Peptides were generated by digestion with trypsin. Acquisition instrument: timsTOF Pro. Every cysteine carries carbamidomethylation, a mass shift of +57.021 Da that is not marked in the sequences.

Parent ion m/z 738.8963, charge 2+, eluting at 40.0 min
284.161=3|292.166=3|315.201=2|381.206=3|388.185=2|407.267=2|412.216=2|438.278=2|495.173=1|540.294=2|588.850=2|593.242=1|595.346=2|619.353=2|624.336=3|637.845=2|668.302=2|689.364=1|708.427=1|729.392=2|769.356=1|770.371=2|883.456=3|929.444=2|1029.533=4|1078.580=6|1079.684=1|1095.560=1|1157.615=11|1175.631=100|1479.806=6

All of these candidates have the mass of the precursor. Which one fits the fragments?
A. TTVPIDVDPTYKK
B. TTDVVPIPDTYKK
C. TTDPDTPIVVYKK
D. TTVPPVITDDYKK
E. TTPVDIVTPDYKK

Choice D, TTVPPVITDDYKK. Matching the b and y ions to the spectrum gives 4 for A, 2 for B, 2 for C, 6 for D and 3 for E.

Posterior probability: 99%
Fragment assignments:
284.161  b3-H2O
292.166  int. YK
407.267  int. PPVI
438.278  y3
495.173  int. TDDY
595.346  b6
637.845  y11++
708.427  b7
1078.580  y9
1157.615  y10-H2O
1175.631  y10